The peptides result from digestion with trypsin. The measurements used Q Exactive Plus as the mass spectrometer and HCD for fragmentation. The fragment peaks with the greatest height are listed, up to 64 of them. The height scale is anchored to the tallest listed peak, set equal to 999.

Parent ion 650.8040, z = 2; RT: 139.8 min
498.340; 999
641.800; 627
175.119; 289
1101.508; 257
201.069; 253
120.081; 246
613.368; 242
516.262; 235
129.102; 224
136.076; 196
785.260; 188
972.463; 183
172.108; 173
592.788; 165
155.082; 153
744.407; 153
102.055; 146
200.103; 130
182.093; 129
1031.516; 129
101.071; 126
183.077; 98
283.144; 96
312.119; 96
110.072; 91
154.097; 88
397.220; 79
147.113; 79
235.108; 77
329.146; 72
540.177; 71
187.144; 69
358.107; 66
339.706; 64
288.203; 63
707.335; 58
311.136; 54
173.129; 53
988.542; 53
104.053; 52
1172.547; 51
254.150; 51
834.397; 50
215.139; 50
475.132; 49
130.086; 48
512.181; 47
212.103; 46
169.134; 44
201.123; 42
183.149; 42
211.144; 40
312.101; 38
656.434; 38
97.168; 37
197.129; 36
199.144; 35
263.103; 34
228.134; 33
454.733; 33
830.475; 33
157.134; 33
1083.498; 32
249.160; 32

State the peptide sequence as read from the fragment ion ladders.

Since the precursor at m/z 650.8040 has charge 2+, its neutral mass is 1299.593 Da.

The y series is read from the C-terminus and starts from water plus a proton (19.018):
y1 175.119: +156.101 = R
y2 288.203: +113.084 = L/I
y4 498.340: +210.137 = possibly L/I + P (order not shown)
y5 613.368: +115.028 = D
y6 744.407: +131.039 = M
y7 972.463: +228.056 = C(+125.05)
y8 1101.508: +129.045 = E
y9 1172.547: +71.039 = A
The gap from the last y ion to the whole peptide (MH+) is 128.05, which corresponds to Q

b ladder as read from the N-terminus, with a proton (1.007) as the base:
b2 200.103: +199.096 = possibly A + Q (order not shown)
b3 329.146: +129.043 = E

Together the steps give QAEC[Nethylmaleimide]MD(210.137 Da)LR, with each open stretch written as its mass. Mass does not tell L from I, so L stands for either.

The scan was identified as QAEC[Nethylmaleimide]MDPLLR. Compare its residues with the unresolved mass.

- PL: calculated 210.137, observed 210.137
Calculated mass 1299.595 Da; observed 1299.593 Da.

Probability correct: 99%
Labelled peaks: y1+ (175.119), y2+ (288.203), y4+ (498.340), y5+ (613.368), y6+ (744.407), y7+ (972.463), y8+ (1101.508), y9+ (1172.547), b2+ (200.103), b3+ (329.146), y8-H2O+ (1083.498), b2-H2O+ (182.093), b2-NH3+ (183.077), b3-H2O+ (311.136), b3-NH3+ (312.119), b4-NH3+ (540.177), b6-H2O+ (785.260), a1+ (101.071), a2+ (172.108), precursor-H2O++ (641.800), internal-PL-CO (183.149), internal-PL (211.144), internal-EC[Nethylmaleimide] (358.107), internal-C[Nethylmaleimide]MD (475.132), imm. E (102.055), imm. M (104.053)